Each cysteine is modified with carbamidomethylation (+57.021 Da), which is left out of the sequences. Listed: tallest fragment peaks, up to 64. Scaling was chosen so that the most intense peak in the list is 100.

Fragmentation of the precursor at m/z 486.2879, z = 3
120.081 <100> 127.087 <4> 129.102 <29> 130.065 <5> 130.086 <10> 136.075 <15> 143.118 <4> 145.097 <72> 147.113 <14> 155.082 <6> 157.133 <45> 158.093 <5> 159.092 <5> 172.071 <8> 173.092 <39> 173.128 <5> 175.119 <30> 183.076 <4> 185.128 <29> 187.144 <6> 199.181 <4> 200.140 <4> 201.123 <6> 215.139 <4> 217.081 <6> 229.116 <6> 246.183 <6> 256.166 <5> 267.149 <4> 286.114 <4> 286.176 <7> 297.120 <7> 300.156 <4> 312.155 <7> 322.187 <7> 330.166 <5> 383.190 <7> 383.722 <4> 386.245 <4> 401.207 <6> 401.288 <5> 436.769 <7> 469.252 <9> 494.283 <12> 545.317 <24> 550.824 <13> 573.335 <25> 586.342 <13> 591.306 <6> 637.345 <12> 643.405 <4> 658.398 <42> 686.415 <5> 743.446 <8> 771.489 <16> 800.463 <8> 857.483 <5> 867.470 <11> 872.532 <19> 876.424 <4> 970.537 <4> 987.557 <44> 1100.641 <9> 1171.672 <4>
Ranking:
1. TALAIDTIINQKR: 50%
2. TAIAIDTIINQKR: 50%
Measured neutral mass: 1455.842 Da
Annotation, assuming the first: a2 = 145.10, b2-18 = 155.08, AL-28 internal = 157.13, y1-17 = 158.09, b2 = 173.09, y1 = 175.12, AL internal = 185.13, TI-28 internal = 187.14, ID-28 internal = 201.12, TI internal = 215.14, DT internal = 217.08, ID internal = 229.12, ALA internal = 256.17, b3 = 286.18, AID internal = 300.16, IDT-18 internal = 312.16, IDT internal = 330.17, y6(2+) = 386.25, y7(2+) = 436.77, y8(2+) = 494.28, y4 = 545.32, y9(2+) = 550.82, y10(2+) = 586.34, y5 = 658.40, y6 = 771.49, y7 = 872.53, y8-17 = 970.54, y8 = 987.56, y9 = 1100.64, y10 = 1171.67

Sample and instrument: The proteins underwent trypsin digestion. Spectra from Q Exactive HF.